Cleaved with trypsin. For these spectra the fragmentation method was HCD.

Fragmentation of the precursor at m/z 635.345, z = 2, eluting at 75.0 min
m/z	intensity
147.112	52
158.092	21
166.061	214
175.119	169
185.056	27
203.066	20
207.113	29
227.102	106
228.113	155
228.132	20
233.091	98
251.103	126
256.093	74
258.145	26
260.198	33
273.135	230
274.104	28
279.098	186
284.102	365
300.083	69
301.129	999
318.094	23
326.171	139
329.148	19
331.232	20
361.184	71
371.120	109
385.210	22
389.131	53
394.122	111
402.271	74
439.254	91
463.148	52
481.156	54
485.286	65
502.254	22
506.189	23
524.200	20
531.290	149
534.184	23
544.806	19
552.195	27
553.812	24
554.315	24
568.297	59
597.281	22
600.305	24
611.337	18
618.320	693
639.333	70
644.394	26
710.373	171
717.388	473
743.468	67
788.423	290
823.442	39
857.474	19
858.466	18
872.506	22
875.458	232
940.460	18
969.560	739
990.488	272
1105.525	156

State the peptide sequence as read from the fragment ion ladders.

The precursor sits at m/z 635.345 with charge 2+, so the neutral mass is 1268.675 Da.

The y series goes from the C-terminus, and its starting value is water plus a proton (19.018):
y1 147.112: +128.094 = K
y2 260.198: +113.086 = L/I
y3 331.232: +71.034 = A
y4 402.271: +71.039 = A
y6 644.394: +242.123 = perhaps E + L/I, or K + N (order unknown)
y7 743.468: +99.074 = V
y8 872.506: +129.038 = E
y9 969.560: +97.054 = P
From the last y ion up to MH+: 300.12 = perhaps H + Y, or N + W (order unknown)

That gives (300.12 Da)PEV(242.123 Da)AALK; these steps do not settle the rest. Each L may be isoleucine.

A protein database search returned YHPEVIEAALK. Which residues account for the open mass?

300.12 = YH (calculated 300.122)
242.123 = IE (calculated 242.127)
Whole peptide: calculated 1268.676 Da, measured 1268.675.

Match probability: 0.99
Annotated peaks: {"y1": 147.112, "y2": 260.198, "a2": 273.135, "b2": 301.129, "internal-PEV": 326.171, "y3": 331.232, "b6-H2O++": 361.184, "internal-IEAA": 385.210, "y4": 402.271, "internal-PEVI": 439.254, "y9++": 485.286, "y10-H2O++": 544.806, "y10++": 553.812, "y10++ isotope": 554.315, "internal-PEVIE": 568.297, "internal-PEVIEA": 639.333, "y6": 644.394, "y7": 743.468, "y8": 872.506, "y9": 969.560}
Probably mixed in: YDDSAVSGIADR, 2+, precursor 634.79. Ions: y1 175.119, b2 279.098, b3 394.122, b4 481.156, y5 531.290, b5 552.195, y6 618.320, y7 717.388, y8 788.423, y9 875.458, y10 990.488